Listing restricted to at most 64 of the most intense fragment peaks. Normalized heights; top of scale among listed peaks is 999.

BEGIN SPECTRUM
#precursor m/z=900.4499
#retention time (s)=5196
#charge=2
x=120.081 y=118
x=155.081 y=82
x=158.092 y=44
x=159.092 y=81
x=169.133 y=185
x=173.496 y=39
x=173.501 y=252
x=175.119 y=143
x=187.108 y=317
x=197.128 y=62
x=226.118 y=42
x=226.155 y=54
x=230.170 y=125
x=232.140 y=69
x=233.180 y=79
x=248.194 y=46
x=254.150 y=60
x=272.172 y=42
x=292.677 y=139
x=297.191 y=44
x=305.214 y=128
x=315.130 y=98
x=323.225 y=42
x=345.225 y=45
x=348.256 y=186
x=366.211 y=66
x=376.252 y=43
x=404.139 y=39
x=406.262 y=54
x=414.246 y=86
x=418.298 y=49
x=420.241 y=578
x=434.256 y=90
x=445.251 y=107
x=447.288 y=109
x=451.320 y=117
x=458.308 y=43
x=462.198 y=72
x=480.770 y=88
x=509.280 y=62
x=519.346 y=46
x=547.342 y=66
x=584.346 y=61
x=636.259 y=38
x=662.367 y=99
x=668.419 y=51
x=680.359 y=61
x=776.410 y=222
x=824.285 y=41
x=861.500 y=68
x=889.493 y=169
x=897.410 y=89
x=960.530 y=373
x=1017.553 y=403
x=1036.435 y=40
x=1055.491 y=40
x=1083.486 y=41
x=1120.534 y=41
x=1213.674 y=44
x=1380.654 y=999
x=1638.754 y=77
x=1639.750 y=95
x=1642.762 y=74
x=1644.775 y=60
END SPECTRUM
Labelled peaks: 175.12 = y1 | 232.14 = y2 | 345.23 = y3 | 458.31 = y4 | 1120.53 = y9 | 1380.65 = y11 | 420.24 = b1 | 680.36 = b3 | 897.41 = b5 | 1083.49 = b6 | 158.09 = y1-NH3 | 1055.49 = a6 | 404.14 = internal-C[Carbamidomethyl]GW | 824.29 = internal-PYC[Carbamidomethyl]GWC[Carbamidomethyl] | 159.09 = imm. W | 305.21 = whole tag
Candidates:
1. [TMTpro]-DPYC[Carbamidomethyl]GWC[Carbamidomethyl]VLLGR [secure, 99%]
Modifications: a TMTpro tag on the N-terminus, carbamidomethylation on C4 and carbamidomethylation on C7 | Formula: C74[13C]7H123N19[15N]2O21S2 | Calculated mass: 1798.8819 Da | Mass error: +1.8 ppm | Intensity explained: 33% | Stretches of unproven order: P2-Y3, C4-G5, C7-V8

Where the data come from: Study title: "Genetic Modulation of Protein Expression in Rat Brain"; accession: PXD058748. Material from Rattus norvegicus was analysed. Recorded for this sample: material: whole brain. Cleaved with trypsin. The fragmentation method was HCD, and the measurements were made on Orbitrap Fusion.